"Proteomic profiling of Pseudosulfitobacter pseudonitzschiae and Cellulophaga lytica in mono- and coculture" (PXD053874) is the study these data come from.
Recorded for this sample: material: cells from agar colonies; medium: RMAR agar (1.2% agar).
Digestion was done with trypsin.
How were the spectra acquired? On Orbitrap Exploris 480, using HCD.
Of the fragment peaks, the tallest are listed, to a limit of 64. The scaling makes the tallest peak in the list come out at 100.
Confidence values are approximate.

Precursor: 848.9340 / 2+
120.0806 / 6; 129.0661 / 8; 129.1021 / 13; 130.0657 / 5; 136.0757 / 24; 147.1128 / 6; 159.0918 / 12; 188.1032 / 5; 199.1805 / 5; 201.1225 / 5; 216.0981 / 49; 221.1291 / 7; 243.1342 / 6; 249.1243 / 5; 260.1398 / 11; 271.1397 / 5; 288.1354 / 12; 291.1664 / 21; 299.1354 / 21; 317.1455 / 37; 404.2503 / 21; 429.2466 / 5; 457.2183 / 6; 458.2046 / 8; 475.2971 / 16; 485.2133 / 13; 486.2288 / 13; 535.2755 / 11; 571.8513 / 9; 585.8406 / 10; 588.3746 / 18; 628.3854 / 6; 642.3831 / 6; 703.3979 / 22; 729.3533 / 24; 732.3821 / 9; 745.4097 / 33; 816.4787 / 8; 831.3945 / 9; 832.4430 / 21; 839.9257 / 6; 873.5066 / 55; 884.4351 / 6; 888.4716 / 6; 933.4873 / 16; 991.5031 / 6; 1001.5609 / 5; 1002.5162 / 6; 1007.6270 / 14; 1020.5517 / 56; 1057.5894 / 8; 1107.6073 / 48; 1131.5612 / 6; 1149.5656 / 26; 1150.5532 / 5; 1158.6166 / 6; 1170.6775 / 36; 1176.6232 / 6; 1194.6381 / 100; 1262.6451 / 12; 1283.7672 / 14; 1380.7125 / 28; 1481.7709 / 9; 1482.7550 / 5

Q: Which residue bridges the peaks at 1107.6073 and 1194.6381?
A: Measured gap 87.0308 versus residue mass 87.0320: a match to serine (S).

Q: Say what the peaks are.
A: y1 +K at 147.1128, y3 +GS at 291.1664, y4 +L at 404.2503, y6 +LA at 588.3746, y7 +D at 703.3979, y8 +I at 816.4787, y9 +G at 873.5066, y11 +SF at 1107.6073, y12 +S at 1194.6381, y13 +W at 1380.7125, y14 +T at 1481.7709, b2 +TN at 216.0981, b3 +T at 317.1455, y1-H2O at 129.1021, y12-H2O at 1176.6232, y14-H2O++ at 732.3821, b3-H2O at 299.1354, b4-H2O at 485.2133, a2 at 188.1032, parent-H2O++ at 839.9257, internal TW-CO at 260.1398, internal TW at 288.1354, imm. F at 120.0806, imm. W at 159.0918

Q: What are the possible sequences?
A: TNTWSSFGIDLALGSK
Posterior probability: 99%
Runners-up: none in contention

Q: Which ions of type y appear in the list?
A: y1, y3, y4, y6, y7, y8, y9, y11, y12, y13 and y14.

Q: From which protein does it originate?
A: Uncharacterized protein (Celly_0036, F0RFC9, Cellulophaga lytica), residues 190 to 205.